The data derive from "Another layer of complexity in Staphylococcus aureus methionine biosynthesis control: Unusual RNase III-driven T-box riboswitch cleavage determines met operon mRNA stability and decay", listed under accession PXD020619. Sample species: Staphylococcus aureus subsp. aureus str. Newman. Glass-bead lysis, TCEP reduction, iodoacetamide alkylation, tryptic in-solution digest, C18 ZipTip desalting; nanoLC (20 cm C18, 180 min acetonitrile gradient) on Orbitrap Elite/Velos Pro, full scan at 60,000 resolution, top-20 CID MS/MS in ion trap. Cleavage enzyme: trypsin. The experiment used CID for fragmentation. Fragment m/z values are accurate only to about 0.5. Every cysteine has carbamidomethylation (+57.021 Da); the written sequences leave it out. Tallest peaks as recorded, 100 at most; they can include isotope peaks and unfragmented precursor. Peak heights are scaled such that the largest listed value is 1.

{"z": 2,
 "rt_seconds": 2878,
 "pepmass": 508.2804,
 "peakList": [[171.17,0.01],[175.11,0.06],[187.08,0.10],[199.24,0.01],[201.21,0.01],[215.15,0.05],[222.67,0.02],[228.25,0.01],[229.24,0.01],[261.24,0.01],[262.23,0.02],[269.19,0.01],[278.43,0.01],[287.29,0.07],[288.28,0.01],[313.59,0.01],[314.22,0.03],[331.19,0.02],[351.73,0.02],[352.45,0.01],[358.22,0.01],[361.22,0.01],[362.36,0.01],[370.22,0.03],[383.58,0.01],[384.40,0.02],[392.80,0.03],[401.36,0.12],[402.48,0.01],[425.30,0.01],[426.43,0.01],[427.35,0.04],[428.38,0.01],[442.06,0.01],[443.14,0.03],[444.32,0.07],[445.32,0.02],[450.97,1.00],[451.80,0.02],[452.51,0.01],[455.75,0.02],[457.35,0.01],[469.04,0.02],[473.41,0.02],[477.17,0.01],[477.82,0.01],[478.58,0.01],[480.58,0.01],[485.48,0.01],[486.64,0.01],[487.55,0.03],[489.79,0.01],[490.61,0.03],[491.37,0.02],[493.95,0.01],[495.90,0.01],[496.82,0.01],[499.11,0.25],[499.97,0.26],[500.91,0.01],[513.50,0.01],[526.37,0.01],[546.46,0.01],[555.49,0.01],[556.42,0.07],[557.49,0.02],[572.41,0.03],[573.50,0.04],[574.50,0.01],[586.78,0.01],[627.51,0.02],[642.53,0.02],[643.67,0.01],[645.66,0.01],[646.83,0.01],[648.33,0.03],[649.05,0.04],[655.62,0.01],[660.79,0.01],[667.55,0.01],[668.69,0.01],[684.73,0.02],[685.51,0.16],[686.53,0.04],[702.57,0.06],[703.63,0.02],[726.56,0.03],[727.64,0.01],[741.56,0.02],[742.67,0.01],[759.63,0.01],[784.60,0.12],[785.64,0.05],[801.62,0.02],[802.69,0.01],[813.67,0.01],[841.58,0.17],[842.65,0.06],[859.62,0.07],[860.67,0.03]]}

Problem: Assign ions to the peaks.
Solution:
175.11: y1 +R
444.32: y3 +IR
573.50: y4 +E
702.57: y5 +E
801.62: y6 +V
401.36: y6++
450.97: y7++ +V
215.15: b2 +DV
443.14: b4 +VE
572.41: b5 +E
841.58: b7 +IR
427.35: y3-NH3
556.42: y4-NH3
784.60: y6-NH3
187.08: a2
685.51: b6 or y5-NH3
499.11: p-H2O++
428.38: y3-NH3 isotope
445.32: y3 isotope
557.49: y4-NH3 isotope
574.50: y4 isotope
703.63: y5 isotope
785.64: y6-NH3 isotope
802.69: y6 isotope
842.65: b7 isotope

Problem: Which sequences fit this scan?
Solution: {"DVVEEIRR": "confident, 99%"}

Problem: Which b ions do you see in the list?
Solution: b2, b4, b5 and b7.